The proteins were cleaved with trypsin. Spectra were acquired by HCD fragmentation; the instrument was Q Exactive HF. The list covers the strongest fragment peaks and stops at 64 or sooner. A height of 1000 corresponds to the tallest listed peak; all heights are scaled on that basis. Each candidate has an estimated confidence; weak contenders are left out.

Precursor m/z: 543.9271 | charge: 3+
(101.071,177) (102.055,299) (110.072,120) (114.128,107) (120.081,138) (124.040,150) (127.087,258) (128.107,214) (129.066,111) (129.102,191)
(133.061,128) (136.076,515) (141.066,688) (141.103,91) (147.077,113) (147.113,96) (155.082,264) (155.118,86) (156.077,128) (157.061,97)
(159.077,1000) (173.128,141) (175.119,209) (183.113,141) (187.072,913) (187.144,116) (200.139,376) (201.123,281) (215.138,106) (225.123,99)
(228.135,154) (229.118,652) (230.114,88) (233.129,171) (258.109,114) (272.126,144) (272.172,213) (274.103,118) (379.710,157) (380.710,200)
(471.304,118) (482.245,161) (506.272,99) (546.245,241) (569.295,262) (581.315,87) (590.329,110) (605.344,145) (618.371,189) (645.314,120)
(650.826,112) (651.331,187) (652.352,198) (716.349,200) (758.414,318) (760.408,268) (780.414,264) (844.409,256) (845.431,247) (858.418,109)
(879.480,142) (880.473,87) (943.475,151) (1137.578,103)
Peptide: GEAGTGDVVQAVSHM(ox)R
Confidence: firm, 99%
Could also be: -
Calculated monoisotopic mass: 1628.7577 Da | Error: +1.1 ppm | Share of listed intensity explained: 37% | Cleavages seen: 8 of 15 | Stretches of unproven order: G1-E2, G4-V8, S13-M15
Annotation: {"y1": 175.119, "y4": 546.245, "y5": 645.314, "y6": 716.349, "y7": 844.409, "y8": 943.475, "b2": 187.072, "b3": 258.109, "y4-CH4SO": 482.245, "y5-CH4SO": 581.315, "y6-CH4SO": 652.352, "y7-CH4SO": 780.414, "y8-CH4SO": 879.480, "a2": 159.077, "internal AGT": 230.114, "internal GDV": 272.126, "internal TGD": 274.103, "immonium Q": 101.071, "immonium E": 102.055, "immonium H": 110.072}